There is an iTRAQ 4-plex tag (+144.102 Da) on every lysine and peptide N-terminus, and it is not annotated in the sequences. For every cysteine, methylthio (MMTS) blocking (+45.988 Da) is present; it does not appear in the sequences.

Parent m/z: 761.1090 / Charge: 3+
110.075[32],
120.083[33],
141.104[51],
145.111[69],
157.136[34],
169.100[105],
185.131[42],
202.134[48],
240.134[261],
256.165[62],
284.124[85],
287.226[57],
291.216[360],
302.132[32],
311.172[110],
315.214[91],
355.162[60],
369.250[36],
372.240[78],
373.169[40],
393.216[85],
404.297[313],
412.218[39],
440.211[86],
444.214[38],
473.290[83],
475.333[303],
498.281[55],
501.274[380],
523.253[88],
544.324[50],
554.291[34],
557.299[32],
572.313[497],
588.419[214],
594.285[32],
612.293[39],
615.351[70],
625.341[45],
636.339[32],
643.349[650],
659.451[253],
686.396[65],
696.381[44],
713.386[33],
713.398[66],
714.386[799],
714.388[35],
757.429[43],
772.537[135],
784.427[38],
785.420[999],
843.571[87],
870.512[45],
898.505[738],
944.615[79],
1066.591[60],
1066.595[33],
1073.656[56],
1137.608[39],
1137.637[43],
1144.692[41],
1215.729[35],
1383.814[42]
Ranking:
- GIGEAAAALPAAAETAIALALK (prob. 99%)
Chemical formula: C97[13C]6H177N25[15N]2O30 | Theoretical neutral mass: 2280.3297 Da | Cleavages seen: 20 of 21 | From protein: Probable inorganic carbon transporter subunit DabA (dabA, B5ERS0) | Species: Acidithiobacillus ferrooxidans | Precursor neutral mass: 2280.305 Da | Order taken from the database: P10-A11
Peak annotations:
110.075[32] = none,
120.083[33] = none,
141.104[51] = none,
145.111[69] = none,
157.136[34] = none,
169.100[105] = none,
185.131[42] = none,
202.134[48] = b1,
240.134[261] = int. PAA,
256.165[62] = int. AAL,
284.124[85] = int. AET-H2O,
287.226[57] = none,
291.216[360] = y1,
302.132[32] = int. AET,
311.172[110] = int. PAAA,
315.214[91] = b2,
355.162[60] = none,
369.250[36] = int. AIAL,
372.240[78] = b3,
373.169[40] = int. AAET,
393.216[85] = none,
404.297[313] = y2,
412.218[39] = none,
440.211[86] = int. PAAAE,
444.214[38] = none,
473.290[83] = none,
475.333[303] = y3,
498.281[55] = none,
501.274[380] = b4,
523.253[88] = none,
544.324[50] = none,
554.291[34] = none,
557.299[32] = none,
572.313[497] = b5,
588.419[214] = y4,
594.285[32] = none,
612.293[39] = none,
615.351[70] = a6,
625.341[45] = b6-H2O,
636.339[32] = none,
643.349[650] = b6,
659.451[253] = y5,
686.396[65] = a7,
696.381[44] = b7-H2O,
713.386[33] = none,
713.398[66] = none,
714.386[799] = none,
714.388[35] = b7,
757.429[43] = a8,
772.537[135] = y6,
784.427[38] = none,
785.420[999] = b8,
843.571[87] = y7,
870.512[45] = a9,
898.505[738] = b9,
944.615[79] = y8,
1066.591[60] = none,
1066.595[33] = b11,
1073.656[56] = y9,
1137.608[39] = none,
1137.637[43] = b12,
1144.692[41] = y10,
1215.729[35] = y11,
1383.814[42] = y13

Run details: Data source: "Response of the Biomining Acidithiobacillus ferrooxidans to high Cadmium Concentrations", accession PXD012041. In terms of species, the sample is from Acidithiobacillus ferrooxidans ATCC 53993. Digestion protease: trypsin. For these measurements the instrument was TripleTOF 5600.